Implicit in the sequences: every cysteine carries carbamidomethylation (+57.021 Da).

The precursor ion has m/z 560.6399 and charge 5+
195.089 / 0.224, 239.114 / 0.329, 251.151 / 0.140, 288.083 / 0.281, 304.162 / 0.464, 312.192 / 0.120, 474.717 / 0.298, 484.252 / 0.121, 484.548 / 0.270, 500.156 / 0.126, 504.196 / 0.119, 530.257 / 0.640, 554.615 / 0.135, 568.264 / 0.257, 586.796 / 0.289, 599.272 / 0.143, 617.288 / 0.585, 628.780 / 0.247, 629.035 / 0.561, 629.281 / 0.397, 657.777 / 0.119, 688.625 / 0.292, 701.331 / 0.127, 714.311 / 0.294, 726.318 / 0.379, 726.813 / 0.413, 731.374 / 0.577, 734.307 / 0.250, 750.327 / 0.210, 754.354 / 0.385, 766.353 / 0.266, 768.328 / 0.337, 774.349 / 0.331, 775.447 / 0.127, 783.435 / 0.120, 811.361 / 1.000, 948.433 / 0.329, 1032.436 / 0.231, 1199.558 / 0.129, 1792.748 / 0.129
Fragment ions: y2 +ER at 304.162; y4 +PE at 530.257; y5 +S at 617.288; y6 +H at 754.354; y7 +G at 811.361; y8 +H at 948.433; y8²⁺ at 474.717; y11²⁺ +DNH at 657.777; y12²⁺ +H at 726.318; y12³⁺ at 484.548; y17²⁺ at 1032.436; y17³⁺ at 688.625; y18³⁺ +H at 734.307; b3 +N[+0.9840]GD at 288.083; b6 +PLT at 599.272; int(HG) at 195.089; int(TH) at 239.114; int(LH) at 251.151; int(PLT) at 312.192; int(HCSD) at 500.156; int(HHDN) at 504.196; y12²⁺ 13C at 726.813
Rank 1: N[+0.9840]GDPLTHCSDLHHDNHHGHSPEER [90%]
Mods: deamidation on N1; Formula: C113H163N41O42S; Calculated mass: 2798.1600 Da; Precursor mass error: +1.1 ppm; From protein: Semaphorin-3A (SEMA3A, Q14563); Location: 560-583; Organism: Homo sapiens; Neutral mass: 2798.163 Da

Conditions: Organism of origin: Homo sapiens. Experimental condition: material: cultured colon cancer cells; method: Q Exactive LC-MS/MS. The protein sample was treated with trypsin for digestion. Peptides were fragmented with HCD.